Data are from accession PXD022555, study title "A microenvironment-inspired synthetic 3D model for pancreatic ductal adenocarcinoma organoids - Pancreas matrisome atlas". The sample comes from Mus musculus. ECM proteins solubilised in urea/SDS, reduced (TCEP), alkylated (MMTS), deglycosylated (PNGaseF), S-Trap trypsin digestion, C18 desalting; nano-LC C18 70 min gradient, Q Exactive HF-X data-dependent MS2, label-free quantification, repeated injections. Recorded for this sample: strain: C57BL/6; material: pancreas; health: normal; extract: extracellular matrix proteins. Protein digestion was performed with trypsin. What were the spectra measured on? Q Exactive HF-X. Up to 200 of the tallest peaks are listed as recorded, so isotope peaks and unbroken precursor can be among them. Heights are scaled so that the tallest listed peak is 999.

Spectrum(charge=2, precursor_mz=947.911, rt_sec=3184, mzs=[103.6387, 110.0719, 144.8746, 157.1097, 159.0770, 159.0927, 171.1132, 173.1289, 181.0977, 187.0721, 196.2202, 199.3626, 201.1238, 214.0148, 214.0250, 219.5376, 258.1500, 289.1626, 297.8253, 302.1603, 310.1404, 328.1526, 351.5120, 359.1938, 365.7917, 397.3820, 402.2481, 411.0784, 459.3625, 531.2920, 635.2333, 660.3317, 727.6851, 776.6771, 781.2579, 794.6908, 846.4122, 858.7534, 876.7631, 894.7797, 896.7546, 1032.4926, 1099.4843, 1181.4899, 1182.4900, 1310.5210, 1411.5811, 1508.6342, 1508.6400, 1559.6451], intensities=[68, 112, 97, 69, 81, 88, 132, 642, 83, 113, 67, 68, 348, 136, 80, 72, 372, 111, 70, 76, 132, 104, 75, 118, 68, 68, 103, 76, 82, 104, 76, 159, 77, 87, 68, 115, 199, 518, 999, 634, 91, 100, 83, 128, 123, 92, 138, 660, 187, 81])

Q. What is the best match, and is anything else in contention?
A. SLGEPTEC(+45.99)WWEEINR
Probability correct: 0.99

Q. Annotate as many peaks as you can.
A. 157.11 = y1-18; 159.09 = W immonium; 173.13 = a2; 201.12 = b2; 289.16 = y2; 310.14 = EPT-18 internal; 328.15 = EPT internal; 402.25 = y3; 531.29 = y4; 660.33 = y5; 846.41 = y6; 1032.49 = y7; 1181.49 = y8; 1182.49 = y8 13C; 1310.52 = y9; 1411.58 = y10; 1508.63 = y11

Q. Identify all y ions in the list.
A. y2, y3, y4, y5, y6, y7, y8, y9, y10 and y11.